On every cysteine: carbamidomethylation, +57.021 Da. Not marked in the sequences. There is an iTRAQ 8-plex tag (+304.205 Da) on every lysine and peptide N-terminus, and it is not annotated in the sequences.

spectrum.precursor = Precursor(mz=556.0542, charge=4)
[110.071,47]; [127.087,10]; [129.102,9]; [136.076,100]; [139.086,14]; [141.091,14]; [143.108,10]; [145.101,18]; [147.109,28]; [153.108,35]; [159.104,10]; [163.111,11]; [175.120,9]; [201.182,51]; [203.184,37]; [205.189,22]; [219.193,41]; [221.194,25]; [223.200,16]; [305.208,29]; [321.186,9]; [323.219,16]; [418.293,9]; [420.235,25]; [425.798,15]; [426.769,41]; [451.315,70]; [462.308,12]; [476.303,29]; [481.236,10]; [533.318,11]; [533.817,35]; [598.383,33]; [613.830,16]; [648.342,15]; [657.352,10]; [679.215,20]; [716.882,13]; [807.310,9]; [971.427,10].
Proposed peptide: DKVN(deam)CSFYFK (confident)
Modified residues: deamidation on N4
Elemental formula: C81[13C]21H157N22[15N]3O27S
Precursor error: -6.3 ppm
Explained intensity: 43%
Cleavages seen: 8 of 9
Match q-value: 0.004
Neutral mass: 2220.188 Da
Ions assigned:
451.315	y1
598.383	y2
420.235	b1
426.769	b2²⁺
476.303	b3²⁺
533.817	b4²⁺
613.830	b5²⁺
657.352	b6²⁺
648.342	b6-H2O²⁺
136.076	immonium Y
305.208	intact tag

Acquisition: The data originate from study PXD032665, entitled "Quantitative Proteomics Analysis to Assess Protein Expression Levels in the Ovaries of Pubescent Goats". Origin (species): Capra hircus. Sample conditions: strain: Anhui white goat; material: ovary; itraq mix: prepubertal and pubertal ovaries. Peptides were produced with trypsin as the protease. The instrument was Q Exactive HF.